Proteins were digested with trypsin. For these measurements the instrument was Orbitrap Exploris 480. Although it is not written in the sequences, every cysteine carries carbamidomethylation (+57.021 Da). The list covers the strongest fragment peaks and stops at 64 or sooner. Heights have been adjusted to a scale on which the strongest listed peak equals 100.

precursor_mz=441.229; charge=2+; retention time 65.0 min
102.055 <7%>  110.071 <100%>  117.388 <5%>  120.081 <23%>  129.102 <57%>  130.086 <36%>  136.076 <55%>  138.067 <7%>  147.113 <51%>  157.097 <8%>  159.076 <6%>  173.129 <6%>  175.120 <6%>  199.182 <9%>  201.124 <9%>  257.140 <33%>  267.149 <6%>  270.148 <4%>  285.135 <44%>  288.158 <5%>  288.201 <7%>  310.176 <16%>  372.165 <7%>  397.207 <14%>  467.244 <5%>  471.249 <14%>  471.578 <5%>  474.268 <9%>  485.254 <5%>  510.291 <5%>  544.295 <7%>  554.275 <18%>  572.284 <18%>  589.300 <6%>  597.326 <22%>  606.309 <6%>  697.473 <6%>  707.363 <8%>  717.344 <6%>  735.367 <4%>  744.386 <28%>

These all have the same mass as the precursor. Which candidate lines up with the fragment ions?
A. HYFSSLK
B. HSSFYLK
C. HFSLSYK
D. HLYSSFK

Answer C: HFSLSYK. Matches (b and y ions) = 2 for A, 2 for B, 10 for C and 2 for D.

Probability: 0.99
Ions assigned: H immonium = 110.071 | F immonium = 120.081 | y1-H2O = 129.102 | y1-NH3 = 130.086 | Y immonium = 136.076 | y1 = 147.113 | int. SL-CO = 173.129 | int. SL = 201.124 | a2 = 257.140 | b2 = 285.135 | int. SLS = 288.158 | y2 = 310.176 | b3 = 372.165 | y3 = 397.207 | b4-H2O = 467.244 | b4 = 485.254 | y4 = 510.291 | b5-H2O = 554.275 | b5 = 572.284 | y5 = 597.326 | b6-H2O = 717.344 | y6 = 744.386